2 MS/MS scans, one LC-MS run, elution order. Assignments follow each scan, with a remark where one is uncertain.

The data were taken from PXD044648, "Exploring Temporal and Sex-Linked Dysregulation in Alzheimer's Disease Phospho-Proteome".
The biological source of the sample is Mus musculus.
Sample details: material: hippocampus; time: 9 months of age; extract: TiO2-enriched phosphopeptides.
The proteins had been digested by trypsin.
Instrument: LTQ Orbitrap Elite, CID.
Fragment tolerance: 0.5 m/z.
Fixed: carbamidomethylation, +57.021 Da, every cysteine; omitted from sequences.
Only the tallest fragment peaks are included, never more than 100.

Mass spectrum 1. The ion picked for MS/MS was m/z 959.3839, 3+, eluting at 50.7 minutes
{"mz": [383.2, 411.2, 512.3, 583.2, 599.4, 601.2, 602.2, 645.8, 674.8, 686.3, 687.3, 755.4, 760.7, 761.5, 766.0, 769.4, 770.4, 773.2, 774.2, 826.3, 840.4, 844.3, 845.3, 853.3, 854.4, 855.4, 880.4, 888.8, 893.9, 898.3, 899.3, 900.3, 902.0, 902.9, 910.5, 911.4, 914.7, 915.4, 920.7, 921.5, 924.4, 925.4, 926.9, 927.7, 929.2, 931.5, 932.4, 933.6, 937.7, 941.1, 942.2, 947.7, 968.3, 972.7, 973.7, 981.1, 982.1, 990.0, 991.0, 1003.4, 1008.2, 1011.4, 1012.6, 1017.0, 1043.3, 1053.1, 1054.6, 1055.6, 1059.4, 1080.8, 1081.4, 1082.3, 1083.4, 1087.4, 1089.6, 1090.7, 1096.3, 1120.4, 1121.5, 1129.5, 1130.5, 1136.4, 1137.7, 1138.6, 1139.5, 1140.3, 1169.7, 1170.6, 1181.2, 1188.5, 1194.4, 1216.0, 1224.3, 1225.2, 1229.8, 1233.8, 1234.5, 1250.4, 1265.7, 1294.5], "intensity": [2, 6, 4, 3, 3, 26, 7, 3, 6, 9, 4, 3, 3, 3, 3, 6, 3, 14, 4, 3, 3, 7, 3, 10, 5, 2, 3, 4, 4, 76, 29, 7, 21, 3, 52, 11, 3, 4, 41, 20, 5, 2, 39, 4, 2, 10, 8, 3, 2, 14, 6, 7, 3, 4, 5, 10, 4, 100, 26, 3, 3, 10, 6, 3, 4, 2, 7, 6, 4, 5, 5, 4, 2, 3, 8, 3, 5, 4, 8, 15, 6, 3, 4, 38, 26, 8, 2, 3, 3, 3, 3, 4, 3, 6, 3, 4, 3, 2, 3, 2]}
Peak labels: y3 411.2 | y6 686.3 | y7 773.2 | y8 844.3 | y9 931.5 | y11 1059.4 | y12 1188.5 | y20^2+ 990.0 | y23^2+ 1138.6 | b6 601.2 | b8 769.4 | y20-H2O^2+ 981.1 | y23-H2O^2+ 1129.5 | b9 or y18^2+ 898.3 | y20-H3PO4^2+ or y19^2+ 941.1 | precursor-H3PO4^3+ 926.9 | b6 isotope 602.2 | y6 isotope 687.3 | b8 isotope 770.4 | y7 isotope 774.2 | y8 isotope 845.3 | y9 isotope 932.4
Peptide call: EAAEAEPAEPSS(+79.97)PAAEAEGASASSTSS(+79.97)PK
Match probability: 70%
Other contenders: EAAEAEPAEPS(+79.97)SPAAEAEGASASSTSS(+79.97)PK (10%); EAAEAEPAEPSS(+79.97)PAAEAEGASASSTS(+79.97)SPK (5%)
These differ only in where the modification sits.

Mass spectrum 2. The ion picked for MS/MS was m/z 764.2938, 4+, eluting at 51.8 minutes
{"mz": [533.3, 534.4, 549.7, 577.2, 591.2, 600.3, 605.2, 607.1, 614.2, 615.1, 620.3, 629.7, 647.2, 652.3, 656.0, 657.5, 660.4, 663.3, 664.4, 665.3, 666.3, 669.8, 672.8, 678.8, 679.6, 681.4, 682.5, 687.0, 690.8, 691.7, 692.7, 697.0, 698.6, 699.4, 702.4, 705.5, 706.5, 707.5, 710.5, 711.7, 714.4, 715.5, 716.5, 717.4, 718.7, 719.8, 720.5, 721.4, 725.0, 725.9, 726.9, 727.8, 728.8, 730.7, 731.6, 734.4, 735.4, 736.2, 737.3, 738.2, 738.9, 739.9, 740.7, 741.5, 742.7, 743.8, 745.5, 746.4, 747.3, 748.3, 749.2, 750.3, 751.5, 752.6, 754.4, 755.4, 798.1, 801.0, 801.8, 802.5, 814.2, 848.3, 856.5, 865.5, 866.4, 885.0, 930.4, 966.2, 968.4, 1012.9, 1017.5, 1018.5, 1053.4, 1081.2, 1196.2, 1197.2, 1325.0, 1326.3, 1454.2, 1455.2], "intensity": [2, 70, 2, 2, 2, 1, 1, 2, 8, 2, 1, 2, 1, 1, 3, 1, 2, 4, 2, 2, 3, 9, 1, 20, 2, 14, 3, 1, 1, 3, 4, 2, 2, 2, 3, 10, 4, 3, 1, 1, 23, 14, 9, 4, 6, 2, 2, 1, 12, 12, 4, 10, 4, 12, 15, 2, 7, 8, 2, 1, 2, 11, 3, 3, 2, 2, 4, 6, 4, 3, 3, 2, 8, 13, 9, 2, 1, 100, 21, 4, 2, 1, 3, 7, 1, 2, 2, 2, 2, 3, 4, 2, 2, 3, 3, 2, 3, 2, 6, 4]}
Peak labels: y12^2+ 681.4 | y14^2+ 752.6 | y15^2+ 801.0 | y15^3+ 534.4 | y16^2+ 865.5 | y21^3+ 754.4 | b8 966.2 | b9 1081.2 | b10 1196.2 | b12-H3PO4^2+ 678.8 | precursor-H3PO4^4+ 739.9 | b10 isotope 1197.2
Peptide call: T(+79.97)QS(+79.97)DDSGDDDEEPAAPADNSELHHTLK
Match probability: 40%
Other contenders: T(+79.97)QSDDS(+79.97)GDDDEEPAAPADNSELHHTLK (30%); TQS(+79.97)DDS(+79.97)GDDDEEPAAPADNSELHHTLK (25%)
These differ only in where the modification sits.